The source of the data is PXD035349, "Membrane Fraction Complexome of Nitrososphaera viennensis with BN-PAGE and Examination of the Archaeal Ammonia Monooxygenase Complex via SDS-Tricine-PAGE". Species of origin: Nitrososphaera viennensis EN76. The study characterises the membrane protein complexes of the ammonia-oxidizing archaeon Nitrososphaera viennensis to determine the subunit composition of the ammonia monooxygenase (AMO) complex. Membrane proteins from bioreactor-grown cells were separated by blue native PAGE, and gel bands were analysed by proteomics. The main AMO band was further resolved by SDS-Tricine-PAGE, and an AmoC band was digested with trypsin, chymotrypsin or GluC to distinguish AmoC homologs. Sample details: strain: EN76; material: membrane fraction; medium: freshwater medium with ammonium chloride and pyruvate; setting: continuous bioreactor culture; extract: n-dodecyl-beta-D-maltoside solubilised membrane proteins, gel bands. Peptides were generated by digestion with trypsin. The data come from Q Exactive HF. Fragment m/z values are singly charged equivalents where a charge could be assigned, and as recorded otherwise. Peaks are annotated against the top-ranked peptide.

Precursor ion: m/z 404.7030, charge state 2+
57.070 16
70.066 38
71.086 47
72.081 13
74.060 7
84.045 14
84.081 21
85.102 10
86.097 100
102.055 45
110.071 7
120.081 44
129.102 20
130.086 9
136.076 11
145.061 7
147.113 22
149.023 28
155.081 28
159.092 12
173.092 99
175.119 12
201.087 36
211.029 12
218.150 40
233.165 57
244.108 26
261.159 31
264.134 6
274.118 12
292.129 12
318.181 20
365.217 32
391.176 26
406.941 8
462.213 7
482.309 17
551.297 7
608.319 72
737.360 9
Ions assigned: [(147.113, "y1"), (218.150, "y2"), (365.217, "y3"), (551.297, "y4"), (608.319, "y5"), (737.360, "y6"), (201.087, "b2"), (129.102, "y1-H2O"), (130.086, "y1-NH3"), (173.092, "a2"), (391.176, "internal GWF"), (462.213, "internal GWFA"), (84.045, "Imm-E-H2O"), (84.081, "Imm-K-NH3"), (102.055, "Imm-E"), (120.081, "Imm-F"), (159.092, "Imm-W")]
Candidate peptides:
1. AEGWFAK (prob. 99%)
Elemental formula: C39H53N9O10 | Explained intensity: 50% | Precursor neutral mass: 807.391 Da | Order taken from the database: none